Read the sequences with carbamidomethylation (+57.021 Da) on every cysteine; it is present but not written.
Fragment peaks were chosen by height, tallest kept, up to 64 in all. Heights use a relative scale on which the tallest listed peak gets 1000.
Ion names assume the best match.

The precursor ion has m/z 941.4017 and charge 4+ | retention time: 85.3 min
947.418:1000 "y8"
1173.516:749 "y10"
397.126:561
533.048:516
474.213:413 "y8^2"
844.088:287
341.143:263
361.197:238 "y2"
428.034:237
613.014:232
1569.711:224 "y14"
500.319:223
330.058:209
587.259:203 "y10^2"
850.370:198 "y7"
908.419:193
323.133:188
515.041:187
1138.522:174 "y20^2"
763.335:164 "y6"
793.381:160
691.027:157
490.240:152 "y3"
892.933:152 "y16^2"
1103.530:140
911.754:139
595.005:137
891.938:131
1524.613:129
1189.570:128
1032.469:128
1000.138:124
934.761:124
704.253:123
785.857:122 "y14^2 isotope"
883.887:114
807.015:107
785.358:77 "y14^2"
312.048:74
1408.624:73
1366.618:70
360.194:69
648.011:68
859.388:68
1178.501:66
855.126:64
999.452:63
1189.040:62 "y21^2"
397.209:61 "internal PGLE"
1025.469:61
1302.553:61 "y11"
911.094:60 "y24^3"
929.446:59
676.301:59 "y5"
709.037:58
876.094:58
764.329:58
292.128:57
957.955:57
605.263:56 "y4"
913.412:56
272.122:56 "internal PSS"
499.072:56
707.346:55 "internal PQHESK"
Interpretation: ETPSSS[Phospho]PVS[Phospho]PQETPQHESKPGLEPEPSSADEWR
P(correct): 25%
Other possibilities: ET[Phospho]PSSSPVS[Phospho]PQETPQHESKPGLEPEPSSADEWR (10%); ET[Phospho]PSSS[Phospho]PVSPQETPQHESKPGLEPEPSSADEWR (10%); ETPS[Phospho]SSPVS[Phospho]PQETPQHESKPGLEPEPSSADEWR (5%); something unlisted (50%)
Neutral mass: 3761.578 Da

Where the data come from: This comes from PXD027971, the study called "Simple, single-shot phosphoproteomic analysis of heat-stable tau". Species in the dataset: Macaca mulatta and Rattus norvegicus. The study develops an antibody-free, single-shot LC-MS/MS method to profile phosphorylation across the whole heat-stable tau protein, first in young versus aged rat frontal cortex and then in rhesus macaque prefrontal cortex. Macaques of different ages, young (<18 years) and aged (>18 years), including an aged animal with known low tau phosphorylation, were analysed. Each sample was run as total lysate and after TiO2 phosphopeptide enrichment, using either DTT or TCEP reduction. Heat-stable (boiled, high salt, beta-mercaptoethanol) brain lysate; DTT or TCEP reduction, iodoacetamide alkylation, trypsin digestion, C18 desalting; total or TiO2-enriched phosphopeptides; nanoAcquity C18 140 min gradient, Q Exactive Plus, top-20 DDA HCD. The sample: material: dorsolateral prefrontal cortex; time: 25.3 years of age; age group: aged; extract: heat-stable fraction, TiO2 phosphopeptide enrichment. The digestion used trypsin.